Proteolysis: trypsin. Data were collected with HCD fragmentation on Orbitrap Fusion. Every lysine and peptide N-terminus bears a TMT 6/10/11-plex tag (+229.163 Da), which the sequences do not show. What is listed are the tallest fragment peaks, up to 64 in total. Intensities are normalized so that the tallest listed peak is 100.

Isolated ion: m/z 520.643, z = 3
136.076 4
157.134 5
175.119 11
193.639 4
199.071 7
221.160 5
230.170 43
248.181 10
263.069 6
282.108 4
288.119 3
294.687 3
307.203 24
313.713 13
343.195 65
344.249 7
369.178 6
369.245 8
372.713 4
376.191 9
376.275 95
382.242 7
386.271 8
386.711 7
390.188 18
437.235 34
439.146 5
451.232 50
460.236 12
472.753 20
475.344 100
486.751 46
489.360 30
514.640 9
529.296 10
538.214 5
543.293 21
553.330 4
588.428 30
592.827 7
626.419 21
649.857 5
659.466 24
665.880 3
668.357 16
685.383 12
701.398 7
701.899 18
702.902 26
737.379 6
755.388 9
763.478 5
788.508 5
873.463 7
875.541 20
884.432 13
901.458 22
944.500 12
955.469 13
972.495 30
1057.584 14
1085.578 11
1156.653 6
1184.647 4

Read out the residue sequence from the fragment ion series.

The precursor ion at m/z 520.643 carries charge 3+, so its neutral mass is 1558.907 Da.

y series, reading in from the C-terminus, initial value water plus a proton (19.018):
y1 376.275: +357.257 = K(+229.16)
y2 475.344: +99.069 = V
y3 588.428: +113.084 = L/I
y4 659.466: +71.038 = A
y5 788.508: +129.042 = E
y6 875.541: +87.033 = S
Last y ion to whole peptide (MH+): 684.37 = unidentified residues

Series: b; read from: N-terminus; start: a proton (1.007):
b1 386.271: +385.264 = R with the terminal +229.16
b? 685.383: +299.112 = unidentified residues
b? 901.458: +216.075 = possibly C + L/I, or D + T, or E + S (order not shown)
b? 972.495: +71.037 = A
b? 1085.578: +113.083 = L/I
b? 1184.647: +99.069 = V
From: last b ion; to: whole peptide (MH+ - H2O); difference: 357.26 = K(+229.16)

Together the steps give R<gap 299.112>SEALVK, with each open stretch written as its mass. Leu and Ile weigh the same, so both are written L.

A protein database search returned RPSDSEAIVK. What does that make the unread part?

- PSD: calculated 299.112, observed 299.112
The whole peptide comes to 1558.908 Da, against 1558.907 measured.

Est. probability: 99%
Peak assignments:
mz,ion
193.639,b1^2+
230.170,cleaved tag
288.119,internal SEA
343.195,b4^2+
376.275,y1
386.271,b1
386.711,b5^2+
451.232,b6^2+
475.344,y2
486.751,b7^2+
514.640,parent-H2O^3+
543.293,b8^2+
553.330,b3-NH3
588.428,y3
592.827,b9^2+
659.466,y4
668.357,b4-NH3
685.383,b4
755.388,b5-NH3
788.508,y5
873.463,a6
875.541,y6
884.432,b6-NH3
901.458,b6
944.500,a7
955.469,b7-NH3
972.495,b7
1057.584,a8
1085.578,b8
1156.653,a9
1184.647,b9